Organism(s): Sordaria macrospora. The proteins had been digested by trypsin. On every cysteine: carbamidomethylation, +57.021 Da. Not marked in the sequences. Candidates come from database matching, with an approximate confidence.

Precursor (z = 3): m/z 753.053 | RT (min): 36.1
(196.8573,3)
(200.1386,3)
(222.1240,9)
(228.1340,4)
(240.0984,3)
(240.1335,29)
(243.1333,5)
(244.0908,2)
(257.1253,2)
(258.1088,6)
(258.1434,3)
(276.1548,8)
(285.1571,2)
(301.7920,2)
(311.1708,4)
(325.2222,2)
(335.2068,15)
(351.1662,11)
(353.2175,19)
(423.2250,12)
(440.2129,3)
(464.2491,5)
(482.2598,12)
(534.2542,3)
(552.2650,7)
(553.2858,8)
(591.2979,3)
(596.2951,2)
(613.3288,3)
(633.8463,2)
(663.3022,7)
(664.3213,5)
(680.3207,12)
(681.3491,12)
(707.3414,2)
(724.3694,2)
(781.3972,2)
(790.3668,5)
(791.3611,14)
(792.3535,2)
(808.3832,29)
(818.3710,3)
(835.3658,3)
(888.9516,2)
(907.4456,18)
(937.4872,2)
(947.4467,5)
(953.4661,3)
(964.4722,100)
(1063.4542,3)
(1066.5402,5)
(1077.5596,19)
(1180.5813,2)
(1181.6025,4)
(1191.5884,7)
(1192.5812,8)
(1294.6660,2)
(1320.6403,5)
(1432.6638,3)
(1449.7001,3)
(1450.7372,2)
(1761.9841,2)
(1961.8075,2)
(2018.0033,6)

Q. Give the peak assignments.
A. 276.1548 = y2; 423.2250 = y3; 552.2650 = y4; 680.3207 = y5; 808.3832 = y6; 907.4456 = y7; 964.4722 = y8; 1077.5596 = y9; 1191.5884 = y10; 596.2951 = y10++; 1320.6403 = y11; 2018.0033 = y17; 240.1335 = b2; 353.2175 = b3; 482.2598 = b4; 681.3491 = b6; 1066.5402 = b9; 1180.5813 = b10; 258.1434 = y2-H2O; 534.2542 = y4-H2O; 663.3022 = y5-NH3; 790.3668 = y6-H2O; 791.3611 = y6-NH3; 947.4467 = y8-NH3; 222.1240 = b2-H2O; 335.2068 = b3-H2O; 464.2491 = b4-H2O; 664.3213 = b6-NH3; 325.2222 = a3; 200.1386 = NL-CO internal; 228.1340 = NL internal; 240.0984 = QE-H2O internal; 243.1333 = LE internal; 244.0908 = EN internal; 257.1253 = QQ internal; 258.1088 = QE internal; 285.1571 = NLG internal

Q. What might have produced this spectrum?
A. [Gln->pyro-Glu]-QKLEAQKQENLGVQQEFEK [high]

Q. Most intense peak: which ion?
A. What appears at m/z 964.4722 is y8, namely the last 8 residues (GVQQEFEK), charge 1+.